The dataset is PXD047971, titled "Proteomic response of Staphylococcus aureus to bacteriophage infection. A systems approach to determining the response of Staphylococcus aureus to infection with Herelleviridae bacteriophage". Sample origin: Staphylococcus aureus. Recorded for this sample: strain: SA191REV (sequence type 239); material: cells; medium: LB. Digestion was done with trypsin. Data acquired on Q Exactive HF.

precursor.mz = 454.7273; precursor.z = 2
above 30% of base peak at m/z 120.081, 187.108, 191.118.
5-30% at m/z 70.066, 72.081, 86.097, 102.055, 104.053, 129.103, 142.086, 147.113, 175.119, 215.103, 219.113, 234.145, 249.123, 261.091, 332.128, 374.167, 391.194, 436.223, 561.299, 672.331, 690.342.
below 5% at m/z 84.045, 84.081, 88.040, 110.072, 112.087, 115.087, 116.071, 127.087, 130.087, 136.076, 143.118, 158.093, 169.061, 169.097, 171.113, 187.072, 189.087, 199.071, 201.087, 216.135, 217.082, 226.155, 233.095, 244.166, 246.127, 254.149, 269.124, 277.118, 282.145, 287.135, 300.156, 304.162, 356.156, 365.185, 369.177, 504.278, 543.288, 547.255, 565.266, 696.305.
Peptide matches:
* AFEGLSER | 0.99
Mods: none; Molecular formula: C39H61N11O14; Mass error: +0.1 ppm; Backbone bonds with an ion: 6 of 7; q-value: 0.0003; Order not shown by the fragments: A1-F2
Annotated peaks: 120.081: imm F | 191.118: a2 | 561.299: y5 | 690.342: y6 | 175.119: y1 | 86.097: imm L/I | 219.113: b2 | 391.194: y3 | 102.055: imm E | 249.123: internal FE-CO | 672.331: y6-H2O | 374.167: y3-NH3 | 217.082: internal SE | 158.093: y1-NH3 | 504.278: y4 | 187.072: internal EG | 277.118: internal FE | 287.135: y2-NH3 | 304.162: y2 | 84.045: imm E-H2O | 189.087: internal SE-CO | 143.118: internal GL-CO | 112.087: imm R-NH3 | 199.071: internal SE-H2O | 171.113: internal GL | 169.061: internal EG-H2O | 300.156: internal EGL | 282.145: internal EGL-H2O | 543.288: y5-H2O